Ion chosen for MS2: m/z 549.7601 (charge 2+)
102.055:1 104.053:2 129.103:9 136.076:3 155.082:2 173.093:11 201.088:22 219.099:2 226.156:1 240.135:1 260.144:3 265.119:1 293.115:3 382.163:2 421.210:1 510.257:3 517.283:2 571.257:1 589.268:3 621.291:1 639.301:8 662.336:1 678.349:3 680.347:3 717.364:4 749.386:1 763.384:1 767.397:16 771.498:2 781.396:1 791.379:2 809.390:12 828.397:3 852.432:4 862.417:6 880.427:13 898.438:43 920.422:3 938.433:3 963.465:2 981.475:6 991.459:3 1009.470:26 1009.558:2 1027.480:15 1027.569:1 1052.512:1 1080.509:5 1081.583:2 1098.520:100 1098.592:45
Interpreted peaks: 219.10 [y2]; 382.16 [y3]; 510.26 [y4]; 639.30 [y5]; 767.40 [y6]; 898.44 [y7]; 1027.48 [y8]; 201.09 [b2]; 589.27 [b5]; 717.36 [b6]; 880.43 [b7]; 1009.47 [b8]; 621.29 [y5-H2O]; 749.39 [y6-H2O]; 571.26 [b5-H2O]; 862.42 [b7-H2O]; 991.46 [b8-H2O]; 173.09 [a2]; 852.43 [a7]; 981.48 [a8]; 1098.52 [prec]; 260.14 [internal MK]; 265.12 [internal YE-CO]; 293.12 [internal YE]; 421.21 [internal EKY]; 517.28 [internal MKEK]; 102.06 [Imm-E]; 104.05 [Imm-M]; 136.08 [Imm-Y]
Possible sequences: {"AEMKEKYEA": 0.99}
PTMs: none | Elemental formula: C47H75N11O17S | Monoisotopic mass: 1097.5063 Da | Matched intensity: 74% | Backbone bonds with an ion: 8 of 8 | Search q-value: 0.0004 | Protein: c-Myc-binding protein (MYCBP, Q99417) | Position in protein: 70-78 | Species: Homo sapiens | Residues the ladder does not order: none

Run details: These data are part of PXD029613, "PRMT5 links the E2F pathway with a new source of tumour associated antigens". The sample under study is from Homo sapiens. Sample conditions: strain: HCT116; material: colon cancer cells. No digest: the peptides were measured without adding a protease. Mass spectrometer used: Orbitrap Fusion Lumos.